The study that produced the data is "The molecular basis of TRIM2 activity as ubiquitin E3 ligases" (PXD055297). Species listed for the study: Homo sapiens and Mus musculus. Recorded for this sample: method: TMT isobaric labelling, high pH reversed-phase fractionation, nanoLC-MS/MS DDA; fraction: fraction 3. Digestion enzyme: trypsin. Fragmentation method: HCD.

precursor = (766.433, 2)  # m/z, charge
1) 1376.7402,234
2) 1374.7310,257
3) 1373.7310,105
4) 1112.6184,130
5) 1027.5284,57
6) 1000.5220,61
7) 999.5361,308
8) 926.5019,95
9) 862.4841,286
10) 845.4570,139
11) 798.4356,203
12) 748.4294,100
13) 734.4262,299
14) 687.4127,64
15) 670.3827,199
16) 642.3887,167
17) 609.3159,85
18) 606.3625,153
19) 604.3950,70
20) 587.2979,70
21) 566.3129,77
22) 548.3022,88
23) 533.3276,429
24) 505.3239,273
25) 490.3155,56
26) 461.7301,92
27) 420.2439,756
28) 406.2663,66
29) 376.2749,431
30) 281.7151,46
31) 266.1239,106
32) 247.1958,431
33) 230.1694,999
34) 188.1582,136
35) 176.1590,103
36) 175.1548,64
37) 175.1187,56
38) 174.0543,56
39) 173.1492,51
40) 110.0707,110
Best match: [+229.1629]-W[+3.9949]LHQQTEK[+229.1629] (fairly confident, 90%)
Modifications: a TMT 6/10/11-plex tag on the N-terminus, oxidation to kynurenine on W1 and a TMT 6/10/11-plex tag on K8
Residues whose order the peaks leave open: none
Peak identities:
1) 1376.7402,234 = ?
2) 1374.7310,257 = ?
3) 1373.7310,105 = ?
4) 1112.6184,130 = y7
5) 1027.5284,57 = ?
6) 1000.5220,61 = ?
7) 999.5361,308 = y6
8) 926.5019,95 = b5
9) 862.4841,286 = y5
10) 845.4570,139 = y5-NH3
11) 798.4356,203 = b4
12) 748.4294,100 = ?
13) 734.4262,299 = y4
14) 687.4127,64 = ?
15) 670.3827,199 = b3
16) 642.3887,167 = a3
17) 609.3159,85 = ?
18) 606.3625,153 = y3
19) 604.3950,70 = ?
20) 587.2979,70 = ?
21) 566.3129,77 = ?
22) 548.3022,88 = y7-NH3^2
23) 533.3276,429 = b2
24) 505.3239,273 = y2
25) 490.3155,56 = ?
26) 461.7301,92 = ?
27) 420.2439,756 = b1
28) 406.2663,66 = ?
29) 376.2749,431 = y1
30) 281.7151,46 = ?
31) 266.1239,106 = internal HQ
32) 247.1958,431 = ?
33) 230.1694,999 = tag ion
34) 188.1582,136 = ?
35) 176.1590,103 = ?
36) 175.1548,64 = ?
37) 175.1187,56 = ?
38) 174.0543,56 = ?
39) 173.1492,51 = ?
40) 110.0707,110 = Imm-H